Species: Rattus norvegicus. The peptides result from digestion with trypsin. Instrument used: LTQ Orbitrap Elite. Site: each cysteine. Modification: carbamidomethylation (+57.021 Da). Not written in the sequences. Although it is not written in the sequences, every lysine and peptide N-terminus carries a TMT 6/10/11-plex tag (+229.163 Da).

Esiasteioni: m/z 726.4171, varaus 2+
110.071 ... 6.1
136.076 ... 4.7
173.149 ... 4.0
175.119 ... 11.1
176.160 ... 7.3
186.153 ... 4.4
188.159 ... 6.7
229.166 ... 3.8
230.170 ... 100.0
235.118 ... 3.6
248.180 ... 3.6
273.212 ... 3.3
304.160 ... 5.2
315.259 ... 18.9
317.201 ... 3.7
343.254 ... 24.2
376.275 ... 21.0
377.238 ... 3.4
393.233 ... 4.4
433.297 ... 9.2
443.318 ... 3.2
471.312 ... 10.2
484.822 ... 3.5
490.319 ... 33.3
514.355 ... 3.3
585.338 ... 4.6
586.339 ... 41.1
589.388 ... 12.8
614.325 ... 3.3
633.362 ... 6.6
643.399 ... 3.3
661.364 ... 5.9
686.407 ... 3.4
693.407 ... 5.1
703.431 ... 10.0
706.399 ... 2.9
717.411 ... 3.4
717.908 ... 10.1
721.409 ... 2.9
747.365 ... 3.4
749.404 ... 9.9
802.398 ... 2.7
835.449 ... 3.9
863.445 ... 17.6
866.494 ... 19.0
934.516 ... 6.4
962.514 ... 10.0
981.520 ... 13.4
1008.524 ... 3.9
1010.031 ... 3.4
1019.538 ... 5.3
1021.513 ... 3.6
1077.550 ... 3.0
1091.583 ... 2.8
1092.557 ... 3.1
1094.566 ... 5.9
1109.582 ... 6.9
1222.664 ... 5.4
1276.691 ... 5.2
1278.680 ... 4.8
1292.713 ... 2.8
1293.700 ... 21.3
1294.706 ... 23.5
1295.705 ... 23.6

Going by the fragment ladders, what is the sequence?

The precursor ion (m/z 726.4171, charge 2+) has a neutral mass of 1450.820 Da.

Reading the y ions from the C-terminus, with water plus a proton (19.018) as the start:
y1 376.275: +357.257 = K(+229.16)
y2 433.297: +57.022 = G
y3 490.319: +57.022 = G
y4 589.388: +99.069 = V
y5 703.431: +114.043 = N
y6 866.494: +163.063 = Y
y7 981.520: +115.026 = D
y8 1109.582: +128.062 = Q
What remains between the final y ion and the whole peptide (MH+)? 342.24 = L/I with the terminal +229.16

The b ions, taken from the N-terminus, build up from a proton (1.007):
b1 343.254: +342.247 = L/I with the terminal +229.16
b2 471.312: +128.058 = Q
b3 586.339: +115.027 = D
b4 749.404: +163.065 = Y
b5 863.445: +114.041 = N
b6 962.514: +99.069 = V
b7 1019.538: +57.024 = G
Subtract the last b ion from the whole peptide (MH+, less water): 414.28 = a gap (could be G + K(+229.16), in either order)

This spectrum was matched to LQDYNVGGK, which has a computed mass of 1450.819 Da. The masses do not tell L from I, so that choice is not read from the ladders.

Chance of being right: 99%
Peak identities: 230.170 = whole tag, 586.339 = b3, 490.319 = y3, 343.254 = b1, 376.275 = y1, 866.494 = y6, 315.259 = a1, 863.445 = b5, 981.520 = y7, 589.388 = y4, 471.312 = b2, 717.908 = parent-NH3(2+), 962.514 = b6, 703.431 = y5, 749.404 = b4, 433.297 = y2, 1109.582 = y8, 934.516 = a6, 1019.538 = b7, 136.076 = immonium Y, 835.449 = a5, 686.407 = y5-NH3, 717.411 = parent-H2O(2+), 443.318 = a2, 1092.557 = y8-NH3, 721.409 = a4